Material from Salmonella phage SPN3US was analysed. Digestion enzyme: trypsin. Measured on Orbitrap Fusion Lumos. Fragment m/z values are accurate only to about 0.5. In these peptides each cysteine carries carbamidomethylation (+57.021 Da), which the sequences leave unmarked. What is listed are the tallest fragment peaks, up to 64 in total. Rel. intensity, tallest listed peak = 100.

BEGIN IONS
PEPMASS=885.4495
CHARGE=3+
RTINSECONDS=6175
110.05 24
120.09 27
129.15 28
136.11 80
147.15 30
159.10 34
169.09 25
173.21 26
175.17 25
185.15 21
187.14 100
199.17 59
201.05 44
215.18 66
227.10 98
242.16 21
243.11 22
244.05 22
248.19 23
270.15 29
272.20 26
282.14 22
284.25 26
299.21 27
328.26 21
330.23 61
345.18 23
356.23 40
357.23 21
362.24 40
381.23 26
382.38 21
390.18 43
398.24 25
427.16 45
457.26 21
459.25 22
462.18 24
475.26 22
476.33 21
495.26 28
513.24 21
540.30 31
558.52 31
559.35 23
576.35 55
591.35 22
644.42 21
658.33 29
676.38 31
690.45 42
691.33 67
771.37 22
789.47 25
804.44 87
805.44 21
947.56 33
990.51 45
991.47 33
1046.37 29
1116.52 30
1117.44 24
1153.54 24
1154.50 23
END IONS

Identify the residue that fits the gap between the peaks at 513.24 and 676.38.
They sit 163.14 apart, and that matches tyrosine (Y) (residue mass 163.06).

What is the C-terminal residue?
K = lysine.

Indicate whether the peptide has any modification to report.
No modification to report.

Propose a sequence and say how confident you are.
TILGQYIQADTAPEYWLDTLNTK
Assignment confidence: 99%

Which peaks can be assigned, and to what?
- y1 +K, 147.15
- y2 +T, 248.19
- y3 +N, 362.24
- y4 +L, 475.26
- y5 +T, 576.35
- y6 +D, 691.33
- y7 +L, 804.44
- y8 +W, 990.51
- y9 +Y, 1153.54
- y11^2 +PE, 690.45
- b2 +TI, 215.18
- b3 +L, 328.26
- b5 +GQ, 513.24
- b6 +Y, 676.38
- b7 +I, 789.47
- y1-18, 129.15
- y3-17, 345.18
- y4-18, 457.26
- b5-18, 495.26
- b6-18, 658.33
- b7-18, 771.37
- a2, 187.14
- Y immonium, 136.11
- W immonium, 159.10
- y7+i, 805.44
- y8+i, 991.47